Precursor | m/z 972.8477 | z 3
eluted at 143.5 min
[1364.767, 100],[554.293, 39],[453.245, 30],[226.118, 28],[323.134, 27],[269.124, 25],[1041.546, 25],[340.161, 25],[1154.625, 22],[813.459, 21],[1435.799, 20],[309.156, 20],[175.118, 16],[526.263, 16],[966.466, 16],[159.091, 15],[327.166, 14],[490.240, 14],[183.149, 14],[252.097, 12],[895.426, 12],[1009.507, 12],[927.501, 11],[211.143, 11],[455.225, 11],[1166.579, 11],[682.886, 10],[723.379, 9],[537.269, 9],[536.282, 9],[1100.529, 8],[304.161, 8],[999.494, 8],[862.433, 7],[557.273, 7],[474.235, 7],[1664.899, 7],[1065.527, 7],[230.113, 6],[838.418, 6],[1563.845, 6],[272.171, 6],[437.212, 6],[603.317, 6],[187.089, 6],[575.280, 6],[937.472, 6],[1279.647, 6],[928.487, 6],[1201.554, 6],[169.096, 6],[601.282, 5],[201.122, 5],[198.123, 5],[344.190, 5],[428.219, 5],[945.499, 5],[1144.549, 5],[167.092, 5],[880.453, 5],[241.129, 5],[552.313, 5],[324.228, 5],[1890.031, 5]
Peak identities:
  175.118 y(1)+
  304.161 y(2)+
  490.240 y(3)+
  603.317 y(4)+
  813.459 y(6)+
  927.501 y(7)+
  1041.546 y(8)+
  1154.625 y(9)+
  1364.767 y(11)+
  682.886 y(11)++
  1435.799 y(12)+
  1563.845 y(13)+
  1664.899 y(14)+
  1890.031 y(16)+
  269.124 b(2)+
  340.161 b(3)+
  453.245 b(4)+
  554.293 b(5)+
  880.453 b(8)+
  252.097 b(2)-NH3+
  323.134 b(3)-NH3+
  536.282 b(5)-H2O+
  537.269 b(5)-NH3+
  862.433 b(8)-H2O+
  1009.507 b(9)-H2O+
  241.129 a(2)+
  169.096 internal PA
  183.149 internal PI-CO
  198.123 internal PQ-CO
  211.143 internal PI
  226.118 internal PQ
  230.113 internal QT
  309.156 internal TPQ-H2O
  324.228 internal PII
  327.166 internal TPQ
  455.225 internal PQTQ
  474.235 internal PQTF
  526.263 internal PQTQA
  552.313 internal PIINN
  159.091 immonium W
Top candidate: [+57.0215]-NPAITPQTFPQTQAPIINNPLLWER
Reliability: medium

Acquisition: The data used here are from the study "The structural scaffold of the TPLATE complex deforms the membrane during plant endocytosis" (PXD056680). The sample was prepared from Arabidopsis thaliana. Protein cleavage by trypsin.